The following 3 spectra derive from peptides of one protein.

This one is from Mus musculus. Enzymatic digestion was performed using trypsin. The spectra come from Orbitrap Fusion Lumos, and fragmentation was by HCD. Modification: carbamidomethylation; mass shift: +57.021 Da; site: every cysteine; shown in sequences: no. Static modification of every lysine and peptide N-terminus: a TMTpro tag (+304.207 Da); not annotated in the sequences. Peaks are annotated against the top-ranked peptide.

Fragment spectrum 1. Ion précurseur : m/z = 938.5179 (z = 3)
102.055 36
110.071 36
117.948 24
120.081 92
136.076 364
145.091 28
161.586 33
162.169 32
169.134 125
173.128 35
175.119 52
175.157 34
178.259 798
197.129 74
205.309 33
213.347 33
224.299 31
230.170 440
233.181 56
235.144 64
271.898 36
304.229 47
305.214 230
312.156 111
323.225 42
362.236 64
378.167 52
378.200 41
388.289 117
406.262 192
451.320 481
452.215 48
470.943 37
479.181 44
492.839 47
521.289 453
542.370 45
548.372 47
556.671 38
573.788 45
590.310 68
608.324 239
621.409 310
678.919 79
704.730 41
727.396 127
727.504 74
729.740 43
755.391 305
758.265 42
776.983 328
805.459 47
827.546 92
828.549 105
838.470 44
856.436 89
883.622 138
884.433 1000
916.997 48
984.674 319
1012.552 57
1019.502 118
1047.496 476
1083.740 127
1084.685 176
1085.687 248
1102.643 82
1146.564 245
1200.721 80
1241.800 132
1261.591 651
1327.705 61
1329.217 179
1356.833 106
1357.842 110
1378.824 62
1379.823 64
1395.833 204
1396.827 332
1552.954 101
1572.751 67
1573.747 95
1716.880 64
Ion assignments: 451.320 y1 | 883.622 y2 | 984.674 y3 | 492.839 y3 2+ | 1083.740 y4 | 542.370 y4 2+ | 1241.800 y6 | 621.409 y6 2+ | 1356.833 y7 | 678.919 y7 2+ | 1552.954 y9 | 776.983 y9 2+ | 406.262 b1 | 521.289 b2 | 608.324 b3 | 755.391 b4 | 884.433 b5 | 1047.496 b6 | 1146.564 b7 | 1261.591 b8 | 1572.751 b11 | 590.310 b3-H2O | 727.396 a4 | 856.436 a5 | 1019.502 a6 | 169.134 internal PV-CO | 197.129 internal PV | 312.156 internal VDP | 378.167 internal YVD | 479.181 internal DSFE | 102.055 immonium E | 120.081 immonium F | 136.076 immonium Y | 305.214 cleaved tag | 1357.842 y7 iso1 | 1573.747 b11 iso1
ID: TDSFEYVDPVDGTVTKK [confident, 99%]

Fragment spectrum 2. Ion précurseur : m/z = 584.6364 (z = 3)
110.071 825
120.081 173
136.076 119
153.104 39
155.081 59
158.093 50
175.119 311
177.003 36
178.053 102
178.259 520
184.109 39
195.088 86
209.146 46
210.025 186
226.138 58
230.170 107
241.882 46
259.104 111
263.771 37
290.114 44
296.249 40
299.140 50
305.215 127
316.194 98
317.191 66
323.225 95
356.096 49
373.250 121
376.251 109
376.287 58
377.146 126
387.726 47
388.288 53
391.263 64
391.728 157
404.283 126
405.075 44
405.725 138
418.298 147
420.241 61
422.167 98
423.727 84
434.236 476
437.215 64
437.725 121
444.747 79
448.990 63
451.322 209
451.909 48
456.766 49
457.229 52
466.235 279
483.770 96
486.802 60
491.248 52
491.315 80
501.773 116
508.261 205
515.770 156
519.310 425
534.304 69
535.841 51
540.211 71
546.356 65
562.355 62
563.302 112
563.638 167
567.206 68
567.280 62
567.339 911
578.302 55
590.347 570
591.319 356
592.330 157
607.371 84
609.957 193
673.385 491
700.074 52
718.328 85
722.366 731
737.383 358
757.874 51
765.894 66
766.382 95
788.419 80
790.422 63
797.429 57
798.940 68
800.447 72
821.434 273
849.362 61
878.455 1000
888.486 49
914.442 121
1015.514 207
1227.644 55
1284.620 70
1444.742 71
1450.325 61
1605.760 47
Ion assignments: 175.119 y1 | 534.304 y4 | 591.319 y5 | 722.366 y6 | 821.434 y7 | 878.455 y8 | 1015.514 y9 | 508.261 y9 2+ | 404.283 b1 | 519.310 b2 | 590.347 b3 | 737.383 b4 | 437.725 b5 2+ | 466.235 b6 2+ | 515.770 b7 2+ | 158.093 y1-NH3 | 1284.620 y12-CH4SO | 673.385 b4-CH4SO | 457.229 b6-H2O 2+ | 376.287 a1 | 491.315 a2 | 562.355 a3 | 563.302 parent-CH4SO 3+ | 155.081 internal GP | 195.088 internal HG | 110.071 immonium H | 136.076 immonium Y | 305.215 cleaved tag | 563.638 parent-CH4SO 3+ iso1
ID: VDAM[Oxidation]HGVMGPYVR [confident, 99%]

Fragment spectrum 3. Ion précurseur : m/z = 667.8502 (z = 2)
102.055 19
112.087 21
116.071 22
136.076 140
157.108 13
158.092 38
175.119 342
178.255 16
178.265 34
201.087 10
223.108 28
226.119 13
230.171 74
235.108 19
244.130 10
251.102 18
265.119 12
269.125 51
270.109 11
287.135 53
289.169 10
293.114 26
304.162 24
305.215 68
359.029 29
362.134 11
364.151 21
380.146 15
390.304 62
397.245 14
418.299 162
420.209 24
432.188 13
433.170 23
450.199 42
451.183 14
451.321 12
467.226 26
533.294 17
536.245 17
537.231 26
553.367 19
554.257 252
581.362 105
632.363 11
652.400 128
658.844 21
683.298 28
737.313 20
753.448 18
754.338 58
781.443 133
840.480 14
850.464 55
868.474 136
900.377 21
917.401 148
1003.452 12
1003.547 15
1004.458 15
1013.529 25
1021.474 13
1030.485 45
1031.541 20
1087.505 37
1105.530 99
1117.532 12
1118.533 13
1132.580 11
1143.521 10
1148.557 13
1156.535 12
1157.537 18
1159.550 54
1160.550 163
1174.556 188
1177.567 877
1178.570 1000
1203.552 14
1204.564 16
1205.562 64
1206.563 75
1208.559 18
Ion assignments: 175.119 y1 | 304.162 y2 | 467.226 y3 | 554.257 y4 | 683.298 y5 | 754.338 y6 | 917.401 y7 | 418.299 b1 | 581.362 b2 | 652.400 b3 | 781.443 b4 | 868.474 b5 | 1031.541 b6 | 157.108 y1-H2O | 158.092 y1-NH3 | 287.135 y2-NH3 | 450.199 y3-NH3 | 536.245 y4-H2O | 537.231 y4-NH3 | 737.313 y6-NH3 | 900.377 y7-NH3 | 850.464 b5-H2O | 1013.529 b6-H2O | 390.304 a1 | 553.367 a2 | 753.448 a4 | 840.480 a5 | 1003.547 a6 | 658.844 parent-H2O 2+ | 362.134 internal ESY-H2O | 364.151 internal YAE | 380.146 internal ESY | 451.183 internal YAES | 102.055 immonium E | 112.087 immonium R-NH3 | 136.076 immonium Y | 305.215 cleaved tag
ID: LYAESYER [confident, 99%]

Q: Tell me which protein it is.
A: Phosphoglucomutase-like protein 5 (Pgm5, Q8BZF8).

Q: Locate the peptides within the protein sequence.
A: VDAMHGVMGPYVR (227-239), TDSFEYVDPVDGTVTKK (476-492), LYAESYER (521-528).

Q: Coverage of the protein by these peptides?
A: A total of 38 of 567 residues (7%).